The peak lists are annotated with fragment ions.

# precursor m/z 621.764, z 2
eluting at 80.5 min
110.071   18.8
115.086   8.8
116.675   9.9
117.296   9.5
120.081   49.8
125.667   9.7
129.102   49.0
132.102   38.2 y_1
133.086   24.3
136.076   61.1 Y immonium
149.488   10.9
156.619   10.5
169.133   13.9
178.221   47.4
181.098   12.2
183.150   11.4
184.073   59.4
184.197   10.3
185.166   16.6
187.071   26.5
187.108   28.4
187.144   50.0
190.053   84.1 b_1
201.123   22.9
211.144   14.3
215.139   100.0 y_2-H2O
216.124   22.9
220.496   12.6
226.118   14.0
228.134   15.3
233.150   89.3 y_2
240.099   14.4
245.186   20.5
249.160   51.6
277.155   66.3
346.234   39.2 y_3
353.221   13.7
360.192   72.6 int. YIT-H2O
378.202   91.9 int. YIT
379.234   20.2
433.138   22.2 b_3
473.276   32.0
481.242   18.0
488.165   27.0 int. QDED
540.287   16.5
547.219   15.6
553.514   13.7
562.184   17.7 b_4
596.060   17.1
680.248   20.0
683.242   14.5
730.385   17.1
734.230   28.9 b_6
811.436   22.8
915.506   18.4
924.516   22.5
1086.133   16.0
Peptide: (ac)-M(ox)QDEDGYITL, probability 0.99
PTMs: acetylation on the N-terminus and oxidation on M1; Matched intensity: 40%; Backbone bonds with an ion: 7 of 9; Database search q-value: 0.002; Taxon: Homo sapiens; Neutral mass: 1241.513 Da

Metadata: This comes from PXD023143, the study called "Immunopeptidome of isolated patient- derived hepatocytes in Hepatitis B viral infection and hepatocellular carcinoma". Sample origin: Homo sapiens. A protease was not used on the sample before the peptides were measured. Fragmentation by HCD; spectra measured on Orbitrap Fusion Lumos.